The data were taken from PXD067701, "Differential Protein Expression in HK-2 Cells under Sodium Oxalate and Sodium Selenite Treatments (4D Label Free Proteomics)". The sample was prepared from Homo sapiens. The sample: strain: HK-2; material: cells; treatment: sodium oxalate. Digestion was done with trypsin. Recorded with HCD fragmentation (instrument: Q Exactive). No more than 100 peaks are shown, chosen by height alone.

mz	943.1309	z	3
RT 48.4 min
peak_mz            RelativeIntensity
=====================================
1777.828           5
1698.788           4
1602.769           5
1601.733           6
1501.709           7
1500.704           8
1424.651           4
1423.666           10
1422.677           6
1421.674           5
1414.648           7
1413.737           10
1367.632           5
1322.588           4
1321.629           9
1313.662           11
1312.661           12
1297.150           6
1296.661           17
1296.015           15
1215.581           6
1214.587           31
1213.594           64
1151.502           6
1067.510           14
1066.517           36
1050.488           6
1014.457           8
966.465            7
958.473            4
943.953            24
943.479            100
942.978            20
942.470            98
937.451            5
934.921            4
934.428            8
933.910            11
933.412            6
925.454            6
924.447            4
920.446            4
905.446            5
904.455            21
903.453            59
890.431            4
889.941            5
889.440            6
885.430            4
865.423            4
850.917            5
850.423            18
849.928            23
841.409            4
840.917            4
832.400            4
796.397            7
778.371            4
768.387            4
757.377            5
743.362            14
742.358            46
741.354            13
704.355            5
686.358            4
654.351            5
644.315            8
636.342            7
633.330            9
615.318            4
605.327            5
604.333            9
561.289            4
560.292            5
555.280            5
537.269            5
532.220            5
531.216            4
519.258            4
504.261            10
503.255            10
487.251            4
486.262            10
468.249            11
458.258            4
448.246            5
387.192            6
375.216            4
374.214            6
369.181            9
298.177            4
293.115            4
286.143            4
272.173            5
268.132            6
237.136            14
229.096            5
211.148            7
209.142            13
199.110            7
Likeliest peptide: HVFEQASNHPFLVGLHSC[+57.0215]FQTESR
How sure: 0.90
Close rivals: none in contention
Theoretical neutral mass: 2826.3296 Da
Mass error: +14.6 ppm
Share of listed intensity explained: 13%
Bonds covered: 7 of 23
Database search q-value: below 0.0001
Protein match: Protein kinase C iota type (PRKCI, P41743)
Position in protein: 304-327
Species: Homo sapiens
Residues whose order the peaks leave open: H1-V2, F3-H9, F11-L12, G14-L15, S17-R24
What each peak is:
1014.457 y8+
1151.502 y9+
1321.629 y11+
840.917 y14++
889.440 y15++
237.136 b2+
1050.488 b9+
704.355 b12++
832.400 y14-NH3++
1213.594 y21-H2O++
209.142 a2+
937.451 p-NH3+++
889.941 y15++ isotope
Looks chimeric with: SVPTSTVFYPSDGVATEK [z=2] - y4+ 448.246, y6+ 604.333, y9+ 903.453, y10+ 1066.517, y12+ 1312.661